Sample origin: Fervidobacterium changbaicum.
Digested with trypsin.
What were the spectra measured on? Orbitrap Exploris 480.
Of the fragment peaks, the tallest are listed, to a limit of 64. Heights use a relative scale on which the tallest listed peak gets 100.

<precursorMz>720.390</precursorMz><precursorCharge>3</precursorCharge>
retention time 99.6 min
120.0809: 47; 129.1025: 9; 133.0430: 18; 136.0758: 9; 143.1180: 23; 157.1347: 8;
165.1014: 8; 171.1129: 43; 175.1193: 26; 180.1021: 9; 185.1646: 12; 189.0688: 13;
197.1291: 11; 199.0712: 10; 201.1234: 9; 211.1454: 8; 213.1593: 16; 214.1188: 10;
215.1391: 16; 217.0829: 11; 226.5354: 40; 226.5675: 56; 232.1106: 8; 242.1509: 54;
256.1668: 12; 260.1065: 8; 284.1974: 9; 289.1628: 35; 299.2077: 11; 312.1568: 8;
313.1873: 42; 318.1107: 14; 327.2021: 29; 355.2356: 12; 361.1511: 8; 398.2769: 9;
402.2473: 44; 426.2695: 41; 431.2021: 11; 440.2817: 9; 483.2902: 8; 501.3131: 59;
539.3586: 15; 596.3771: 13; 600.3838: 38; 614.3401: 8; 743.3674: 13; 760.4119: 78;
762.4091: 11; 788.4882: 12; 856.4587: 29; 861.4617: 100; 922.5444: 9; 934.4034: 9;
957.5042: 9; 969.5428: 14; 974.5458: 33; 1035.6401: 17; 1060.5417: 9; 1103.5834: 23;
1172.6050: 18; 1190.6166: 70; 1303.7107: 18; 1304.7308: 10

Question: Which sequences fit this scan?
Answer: VAAAILGMEISELTC[+57.0215]VVLNR (prob. 0.99)

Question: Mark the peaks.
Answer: 175.1193 (y1) | 289.1628 (y2) | 402.2473 (y3) | 501.3131 (y4) | 600.3838 (y5) | 760.4119 (y6) | 861.4617 (y7) | 974.5458 (y8) | 1103.5834 (y9) | 1190.6166 (y10) | 1303.7107 (y11) | 171.1129 (b2) | 242.1509 (b3) | 313.1873 (b4) | 426.2695 (b5) | 539.3586 (b6) | 596.3771 (b7) | 856.4587 (b9) | 969.5428 (b10) | 957.5042 (y8-NH3) | 1172.6050 (y10-H2O) | 143.1180 (a2) | 398.2769 (a5) | 185.1646 (internal-VL-CO) | 189.0688 (internal-GM) | 197.1291 (internal-LT-H2O) | 199.0712 (internal-SE-H2O) | 201.1234 (internal-IS) | 213.1593 (internal-VL) | 214.1188 (internal-AAA) | 215.1391 (internal-LT) | 217.0829 (internal-SE) | 232.1106 (internal-C[+57.0215]V-CO) | 256.1668 (internal-AAI) | 260.1065 (internal-C[+57.0215]V) | 284.1974 (internal-ILG) | 318.1107 (internal-GME) | 327.2021 (internal-VLN) | 355.2356 (internal-AILG) | 361.1511 (internal-TC[+57.0215]V) | 133.0430 (imm. C(cam))

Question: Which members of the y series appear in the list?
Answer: y1, y2, y3, y4, y5, y6, y7, y8, y9, y10 and y11.

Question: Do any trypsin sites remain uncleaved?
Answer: Missed cleavages: none.

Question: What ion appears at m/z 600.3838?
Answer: m/z: 600.3838 | Ion: y5 | Description: the last 5 residues (VVLNR), charge 1+